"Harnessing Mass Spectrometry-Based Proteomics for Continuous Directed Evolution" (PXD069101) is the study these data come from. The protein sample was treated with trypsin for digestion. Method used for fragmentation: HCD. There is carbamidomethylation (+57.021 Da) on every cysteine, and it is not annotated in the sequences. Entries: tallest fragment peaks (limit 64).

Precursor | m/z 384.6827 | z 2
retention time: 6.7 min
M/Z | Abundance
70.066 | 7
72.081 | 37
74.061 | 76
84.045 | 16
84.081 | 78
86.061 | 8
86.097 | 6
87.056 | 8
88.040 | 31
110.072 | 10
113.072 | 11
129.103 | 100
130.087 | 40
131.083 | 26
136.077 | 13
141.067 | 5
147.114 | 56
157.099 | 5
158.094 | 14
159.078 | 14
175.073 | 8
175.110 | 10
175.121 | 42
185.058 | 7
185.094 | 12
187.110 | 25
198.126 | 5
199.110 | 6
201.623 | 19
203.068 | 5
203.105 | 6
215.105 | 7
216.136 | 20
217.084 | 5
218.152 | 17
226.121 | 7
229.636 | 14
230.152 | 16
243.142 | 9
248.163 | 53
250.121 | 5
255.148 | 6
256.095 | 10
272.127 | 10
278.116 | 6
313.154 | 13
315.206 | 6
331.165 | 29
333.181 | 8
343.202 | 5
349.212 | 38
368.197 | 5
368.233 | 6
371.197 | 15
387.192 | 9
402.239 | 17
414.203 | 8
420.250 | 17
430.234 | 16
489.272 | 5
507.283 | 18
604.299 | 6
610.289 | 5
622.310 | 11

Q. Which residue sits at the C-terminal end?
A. That is lysine (K).

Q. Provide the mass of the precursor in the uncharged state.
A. The m/z less the proton mass (1.00728), all multiplied by 2, is 767.351 Da.

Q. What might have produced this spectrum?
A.
1) GTNYDAK	90%

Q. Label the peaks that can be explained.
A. 129.103 = y1-H2O, 84.081 = Imm-K-NH3, 74.061 = Imm-T, 147.114 = y1, 130.087 = y1-NH3, 88.040 = Imm-D, 131.083 = a2, 218.152 = y2, 159.078 = b2, 136.077 = Imm-Y, 256.095 = b3-NH3, 87.056 = Imm-N, 333.181 = y3, 610.289 = y5, 141.067 = b2-H2O
Probable co-eluting peptide: SKDVTDSATTK (3+, m/z 384.87): 216.136 = b2, 248.163 = y2, 331.165 = b3, 349.212 = y3, 420.250 = y4, 430.234 = b4, 507.283 = y5, 622.310 = y6